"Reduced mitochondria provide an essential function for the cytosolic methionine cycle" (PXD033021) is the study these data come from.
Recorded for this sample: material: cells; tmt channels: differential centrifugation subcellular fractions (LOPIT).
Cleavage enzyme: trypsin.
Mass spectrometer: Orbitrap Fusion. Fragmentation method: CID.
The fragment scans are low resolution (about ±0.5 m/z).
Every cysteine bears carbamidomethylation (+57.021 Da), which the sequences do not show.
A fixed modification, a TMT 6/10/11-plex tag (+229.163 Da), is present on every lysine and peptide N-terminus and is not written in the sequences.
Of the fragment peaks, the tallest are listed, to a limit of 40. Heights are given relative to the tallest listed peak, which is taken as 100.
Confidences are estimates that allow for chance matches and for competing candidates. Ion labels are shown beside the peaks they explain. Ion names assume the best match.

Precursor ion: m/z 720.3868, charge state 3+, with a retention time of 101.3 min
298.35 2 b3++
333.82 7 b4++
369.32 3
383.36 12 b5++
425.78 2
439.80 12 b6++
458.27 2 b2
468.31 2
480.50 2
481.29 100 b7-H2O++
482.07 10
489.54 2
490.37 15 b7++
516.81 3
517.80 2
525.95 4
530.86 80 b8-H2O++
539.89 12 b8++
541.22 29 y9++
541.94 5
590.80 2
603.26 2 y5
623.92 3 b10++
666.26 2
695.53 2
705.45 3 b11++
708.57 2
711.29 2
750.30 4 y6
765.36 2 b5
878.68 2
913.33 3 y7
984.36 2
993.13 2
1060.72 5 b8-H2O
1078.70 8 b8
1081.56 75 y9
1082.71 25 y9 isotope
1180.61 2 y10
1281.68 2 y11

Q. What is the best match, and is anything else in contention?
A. VEHAVITVPAYFNDAQR (99%)

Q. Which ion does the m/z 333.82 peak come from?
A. For m/z 333.82, the assignment is b4++: the first 4 residues (VEHA), charge 2+.

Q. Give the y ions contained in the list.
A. y5, y6, y7, y9, y10 and y11.

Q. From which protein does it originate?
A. Luminal-binding protein 4 (PAPYR_3039, A0ABQ8UTB7), residues 270 to 286.